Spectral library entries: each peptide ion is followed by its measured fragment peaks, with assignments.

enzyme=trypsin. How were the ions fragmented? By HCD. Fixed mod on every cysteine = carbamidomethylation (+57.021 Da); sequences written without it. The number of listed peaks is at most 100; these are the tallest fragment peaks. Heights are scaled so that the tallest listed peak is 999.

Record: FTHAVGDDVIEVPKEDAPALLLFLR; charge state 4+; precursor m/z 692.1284
141.102 [56] "internal AP-CO"
147.113 [24]
158.092 [28] "y1-NH3"
159.091 [22]
169.097 [101] "internal AP"
175.119 [243] "y1"
197.128 [25] "internal VP"
199.181 [136] "internal LL-CO"
205.064 [70]
209.103 [30] "internal HA"
215.140 [22] "internal IE-CO"
226.155 [94] "internal PK"
227.175 [84] "internal LL"
233.165 [76] "internal LF-CO"
243.134 [34] "internal IE"
246.091 [24]
261.160 [58] "internal LF"
271.177 [81] "y2-NH3"
282.182 [33] "internal PAL"
288.203 [109] "y2"
306.112 [32]
310.212 [54]
329.192 [29]
355.199 [30] "internal PKE"
386.182 [114] "b3"
418.245 [55] "y3-NH3"
435.272 [553] "y3"
457.219 [207] "b4"
470.225 [81] "internal PKED"
471.814 [60] "y8(2+)"
472.214 [28]
501.282 [26]
513.267 [35]
515.269 [27]
523.255 [30]
528.298 [27]
529.291 [28]
534.228 [28]
541.261 [453] "internal PKEDA"
546.286 [95]
548.356 [999] "y4"
556.287 [203] "b5"
638.314 [61] "internal PKEDAP"
640.331 [81]
654.358 [23]
661.444 [701] "y5"
669.337 [26]
681.357 [26]
709.351 [333]
728.341 [57] "b7"
729.355 [81]
741.938 [108] "y13(2+)"
742.444 [110] "y13(2+) isotope"
763.365 [28]
769.366 [32]
774.525 [343] "y6"
799.399 [22]
804.376 [26]
808.420 [33]
814.429 [28]
822.435 [209]
843.363 [177] "b8"
845.397 [25]
845.559 [207] "y7"
853.389 [253]
876.929 [83] "b16(2+)"
877.417 [114]
882.458 [25]
897.445 [23]
898.459 [49]
912.439 [154] "b17(2+)"
913.455 [78]
914.442 [60] "a9"
935.517 [34]
937.464 [24]
942.434 [327] "b9"
942.618 [176] "y8"
966.477 [188]
984.008 [24]
984.528 [30]
991.952 [25]
994.501 [54]
995.486 [33]
996.486 [83] "b19(2+)"
996.993 [125] "b19(2+) isotope"
1013.651 [59] "y9"
1039.031 [26]
1055.516 [182] "b10"
1057.516 [27]
1079.564 [112]
1091.539 [23]
1128.677 [34] "y10"
1184.554 [268] "b11"
1256.641 [23]
1257.720 [25] "y11"
1258.712 [53]
1265.624 [34] "b12-H2O"
1283.629 [483] "b12"
1483.871 [23]
1737.811 [24]
Match confidence: 99%